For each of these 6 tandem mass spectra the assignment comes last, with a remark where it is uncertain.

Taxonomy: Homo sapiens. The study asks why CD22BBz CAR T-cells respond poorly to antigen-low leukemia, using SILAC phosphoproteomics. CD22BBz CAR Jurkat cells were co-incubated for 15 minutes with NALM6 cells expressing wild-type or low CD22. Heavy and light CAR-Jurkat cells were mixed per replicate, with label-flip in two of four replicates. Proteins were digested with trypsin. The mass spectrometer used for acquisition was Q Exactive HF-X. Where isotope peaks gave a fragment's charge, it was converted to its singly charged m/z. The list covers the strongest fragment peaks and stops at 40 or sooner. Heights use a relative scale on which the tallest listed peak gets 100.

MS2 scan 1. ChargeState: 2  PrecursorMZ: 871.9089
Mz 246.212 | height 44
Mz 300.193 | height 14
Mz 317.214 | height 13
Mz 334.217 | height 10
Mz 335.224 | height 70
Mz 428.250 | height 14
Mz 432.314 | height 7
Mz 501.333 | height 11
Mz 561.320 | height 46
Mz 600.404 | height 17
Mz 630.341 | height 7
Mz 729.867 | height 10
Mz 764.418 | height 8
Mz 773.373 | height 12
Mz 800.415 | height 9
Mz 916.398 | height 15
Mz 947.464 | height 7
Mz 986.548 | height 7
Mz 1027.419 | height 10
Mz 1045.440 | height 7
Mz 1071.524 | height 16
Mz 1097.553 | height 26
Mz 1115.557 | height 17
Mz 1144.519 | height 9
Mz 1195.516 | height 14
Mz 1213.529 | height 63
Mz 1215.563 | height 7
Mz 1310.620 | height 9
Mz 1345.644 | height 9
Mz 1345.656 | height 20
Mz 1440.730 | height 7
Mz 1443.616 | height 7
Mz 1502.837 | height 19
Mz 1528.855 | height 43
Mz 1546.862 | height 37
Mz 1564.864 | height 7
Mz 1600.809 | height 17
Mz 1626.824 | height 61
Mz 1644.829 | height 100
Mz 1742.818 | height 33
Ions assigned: 300.193 b(3); 317.214 y(3)-H2O; 335.224 y(3); 432.314 b(4); 501.333 b(5)-H3PO4; 561.320 y(5); 600.404 b(6)-H3PO4; 630.341 y(6)-H3PO4; 729.867 y(13)-H3PO4++; 916.398 y(8); 947.464 y(9)-H3PO4; 1045.440 y(9); 1144.519 y(10); 1213.529 y(11)-H3PO4; 1310.620 b(12)-H3PO4; 1345.644 y(12)-H3PO4; 1742.818 p
Potential peptides:
1) SVLK[+4.0251]S[+79.9663]VESTS[+79.9663]PEPSK[+4.0251], 85%
2) SVLK[+4.0251]S[+79.9663]VES[+79.9663]TSPEPSK[+4.0251], 10%
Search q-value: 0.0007 | Protein's organism: Homo sapiens | Order taken from the database: S1-L3, S8-S10, P11-E12, P13-K15

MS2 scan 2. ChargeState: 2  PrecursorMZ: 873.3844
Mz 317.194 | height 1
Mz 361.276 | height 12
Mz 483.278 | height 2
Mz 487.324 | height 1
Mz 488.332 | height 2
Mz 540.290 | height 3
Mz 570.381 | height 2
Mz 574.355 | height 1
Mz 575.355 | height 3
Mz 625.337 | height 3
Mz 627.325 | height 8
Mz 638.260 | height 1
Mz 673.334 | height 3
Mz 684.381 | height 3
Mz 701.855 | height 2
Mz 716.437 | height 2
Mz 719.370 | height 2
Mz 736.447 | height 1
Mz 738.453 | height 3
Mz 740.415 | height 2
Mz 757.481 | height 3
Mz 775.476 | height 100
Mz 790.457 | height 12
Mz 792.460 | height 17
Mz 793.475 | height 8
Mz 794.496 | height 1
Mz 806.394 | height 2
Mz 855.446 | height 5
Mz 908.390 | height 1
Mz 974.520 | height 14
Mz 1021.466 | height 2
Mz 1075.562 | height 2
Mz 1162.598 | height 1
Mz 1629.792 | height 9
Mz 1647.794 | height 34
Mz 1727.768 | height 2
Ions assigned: 540.290 y(6); 627.325 y(7); 673.334 y(15)-H3PO4++; 701.855 y(16)-H3PO4++; 740.415 y(8); 908.390 b(11)-H3PO4; 974.520 y(10); 1021.466 b(12)-H3PO4; 1075.562 y(11); 1162.598 y(12)
Potential peptides:
1) SGTGS[+79.9663]GGSTPHISGPGPGR, 85%
Protein's organism: Homo sapiens | Order taken from the database: S1-G7, P10-H11, G14-R19

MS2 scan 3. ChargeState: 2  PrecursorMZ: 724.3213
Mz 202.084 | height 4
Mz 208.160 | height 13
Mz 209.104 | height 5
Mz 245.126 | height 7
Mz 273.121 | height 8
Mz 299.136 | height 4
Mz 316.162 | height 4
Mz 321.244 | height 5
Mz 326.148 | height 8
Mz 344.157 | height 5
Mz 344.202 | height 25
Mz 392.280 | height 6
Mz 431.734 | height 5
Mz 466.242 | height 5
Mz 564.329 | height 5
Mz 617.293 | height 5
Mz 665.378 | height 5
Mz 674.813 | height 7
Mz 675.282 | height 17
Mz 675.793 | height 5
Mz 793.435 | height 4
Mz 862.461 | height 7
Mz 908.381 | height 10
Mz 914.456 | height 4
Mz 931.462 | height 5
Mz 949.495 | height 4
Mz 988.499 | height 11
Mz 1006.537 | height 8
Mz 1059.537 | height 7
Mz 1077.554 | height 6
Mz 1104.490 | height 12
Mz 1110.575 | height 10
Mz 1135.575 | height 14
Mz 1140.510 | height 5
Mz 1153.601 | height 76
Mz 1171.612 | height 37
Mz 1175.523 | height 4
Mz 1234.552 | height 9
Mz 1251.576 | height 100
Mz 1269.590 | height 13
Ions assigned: 202.084 b(3); 208.160 y(2); 245.126 a(4); 273.121 b(4); 316.162 a(5); 321.244 y(3); 326.148 b(5)-H2O; 344.157 b(5); 392.280 y(4); 431.734 y(9)-H3PO4++; 564.329 y(6); 665.378 y(7); 793.435 y(8); 862.461 y(9)-H3PO4; 949.495 y(10)-H3PO4; 1077.554 y(12)-H3PO4; 1104.490 y(11); 1175.523 y(12)
Potential peptides:
1) GSGAAGSS[+79.9663]QTGDALGK[+4.0251], 90%
2) GSGAAGS[+79.9663]SQTGDALGK[+4.0251], 10%
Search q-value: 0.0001 | Protein's organism: Homo sapiens | Order taken from the database: G1-G3, G6-S8, G11-D12, G15-K16

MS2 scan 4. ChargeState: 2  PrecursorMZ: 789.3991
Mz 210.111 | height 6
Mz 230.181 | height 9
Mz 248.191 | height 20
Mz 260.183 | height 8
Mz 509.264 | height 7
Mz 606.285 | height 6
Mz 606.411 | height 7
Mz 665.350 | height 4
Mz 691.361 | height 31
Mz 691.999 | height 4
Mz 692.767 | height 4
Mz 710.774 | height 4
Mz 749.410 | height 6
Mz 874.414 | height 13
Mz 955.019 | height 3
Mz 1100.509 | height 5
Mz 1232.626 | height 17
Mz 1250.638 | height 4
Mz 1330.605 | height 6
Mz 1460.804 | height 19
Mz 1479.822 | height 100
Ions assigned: 230.181 y(2)-H2O; 248.191 y(2); 260.183 b(2); 606.411 y(5); 665.350 b(11)-H3PO4++; 874.414 b(7)-H3PO4; 1100.509 b(9)-H3PO4; 1232.626 b(10)-H3PO4; 1330.605 b(10)
Potential peptides:
1) R[+6.0201]PETWES[+79.9663]PEK[+4.0251]PK[+4.0251], 80%
2) R[+6.0201]PET[+79.9663]WESPEK[+4.0251]PK[+4.0251], 10%
Protein's organism: Homo sapiens

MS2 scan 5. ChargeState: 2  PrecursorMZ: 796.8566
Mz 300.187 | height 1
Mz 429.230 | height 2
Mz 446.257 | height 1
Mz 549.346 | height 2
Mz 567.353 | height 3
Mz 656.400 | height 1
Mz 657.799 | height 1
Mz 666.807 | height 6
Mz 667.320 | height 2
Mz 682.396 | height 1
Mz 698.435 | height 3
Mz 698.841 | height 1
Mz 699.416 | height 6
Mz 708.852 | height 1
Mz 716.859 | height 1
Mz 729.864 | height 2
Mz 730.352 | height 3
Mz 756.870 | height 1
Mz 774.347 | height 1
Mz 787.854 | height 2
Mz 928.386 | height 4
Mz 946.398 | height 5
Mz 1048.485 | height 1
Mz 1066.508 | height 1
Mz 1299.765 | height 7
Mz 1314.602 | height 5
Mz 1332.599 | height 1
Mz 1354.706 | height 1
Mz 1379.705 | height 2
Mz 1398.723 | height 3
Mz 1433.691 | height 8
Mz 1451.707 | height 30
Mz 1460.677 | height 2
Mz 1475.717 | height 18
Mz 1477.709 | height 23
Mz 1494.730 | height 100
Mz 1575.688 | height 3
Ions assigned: 300.187 b(2); 429.230 b(3); 549.346 y(4)-H3PO4; 657.799 b(11)-H3PO4++; 666.807 y(11)-H3PO4++; 774.347 b(6); 787.854 p-H2O++; 928.386 b(8)-H2O; 946.398 b(8); 1066.508 y(9)-H3PO4; 1314.602 b(11)-H3PO4; 1332.599 y(11)-H3PO4
Potential peptides:
1) R[+6.0201]HESEEGDS[+79.9663]HR[+6.0201]R[+6.0201], 85%
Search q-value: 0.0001 | Protein's organism: Homo sapiens | Order taken from the database: R1-H2, S4-E6, G7-D8, S9-R12

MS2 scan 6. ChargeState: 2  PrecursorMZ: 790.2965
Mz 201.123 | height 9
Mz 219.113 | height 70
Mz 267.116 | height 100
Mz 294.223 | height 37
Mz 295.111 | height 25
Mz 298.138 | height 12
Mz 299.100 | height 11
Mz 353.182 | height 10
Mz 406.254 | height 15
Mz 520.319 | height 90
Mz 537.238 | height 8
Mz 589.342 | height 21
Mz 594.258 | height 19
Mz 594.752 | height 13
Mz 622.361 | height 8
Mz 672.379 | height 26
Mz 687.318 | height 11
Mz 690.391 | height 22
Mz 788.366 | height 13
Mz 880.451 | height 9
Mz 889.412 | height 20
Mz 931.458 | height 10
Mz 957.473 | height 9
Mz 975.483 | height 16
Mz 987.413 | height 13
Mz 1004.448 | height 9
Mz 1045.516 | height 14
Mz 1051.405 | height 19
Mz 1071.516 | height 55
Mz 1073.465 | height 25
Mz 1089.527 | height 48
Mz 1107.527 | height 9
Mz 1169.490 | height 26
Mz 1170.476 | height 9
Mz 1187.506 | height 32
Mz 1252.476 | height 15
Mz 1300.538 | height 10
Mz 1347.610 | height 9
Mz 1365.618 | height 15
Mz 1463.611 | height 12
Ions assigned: 267.116 a(2); 294.223 y(2); 295.111 b(2); 520.319 y(4); 537.238 y(9)-H3PO4++; 589.342 y(5)-H3PO4; 594.258 y(10)-H3PO4++; 687.318 y(5); 690.391 y(6)-H3PO4; 788.366 y(6); 889.412 y(7); 987.413 y(8)-NH3; 1004.448 y(8); 1073.465 y(9)-H3PO4; 1187.506 y(10)-H3PO4
Potential peptides:
1) YMNS[+79.9663]DTTS[+79.9663]PELR[+6.0201], 99%
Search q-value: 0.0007 | Protein's organism: Homo sapiens | Order taken from the database: Y1-M2, N3-S4, P9-E10, L11-R12